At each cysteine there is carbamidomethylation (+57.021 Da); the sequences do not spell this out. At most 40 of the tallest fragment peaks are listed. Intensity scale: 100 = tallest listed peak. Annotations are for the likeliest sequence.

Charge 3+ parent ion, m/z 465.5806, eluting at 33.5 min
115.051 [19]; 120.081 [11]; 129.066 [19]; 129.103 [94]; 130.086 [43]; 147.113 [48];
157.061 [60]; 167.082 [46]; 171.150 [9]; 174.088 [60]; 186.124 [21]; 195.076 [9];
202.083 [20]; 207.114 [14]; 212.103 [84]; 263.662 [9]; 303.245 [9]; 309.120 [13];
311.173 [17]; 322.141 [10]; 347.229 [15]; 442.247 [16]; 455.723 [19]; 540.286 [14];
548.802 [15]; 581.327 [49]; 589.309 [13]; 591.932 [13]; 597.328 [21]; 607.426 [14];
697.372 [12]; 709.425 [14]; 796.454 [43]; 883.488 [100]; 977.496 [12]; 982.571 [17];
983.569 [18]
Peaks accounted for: y1 147.113 | y3 347.229 | y5 581.327 | y6 709.425 | y7 796.454 | y8 883.488 | y8++ 442.247 | y10++ 548.802 | y11++ 597.328 | b2 202.083 | y1-H2O 129.103 | y1-NH3 130.086 | y10-NH3++ 540.286 | a2 174.088 | internal PN 212.103 | internal PNV 311.173 | internal SFS 322.141 | F immonium 120.081
Peptide: NSPNVSSKSFSLK
Match confidence: 99%
Mods: none
Mass error: -0.1 ppm
Explained intensity: 66%
Bond coverage: 8 of 12
Protein match: MTOR-associated protein MEAK7 (MEAK7, Q6P9B6)
Protein positions: 36-48
Taxon: Homo sapiens
Neutral mass: 1393.720 Da
Order taken from the database: N1-S2, N4-V5, S9-F10, S11-L12

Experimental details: The specimen is from Homo sapiens. Digestion protease: trypsin. These are HCD spectra.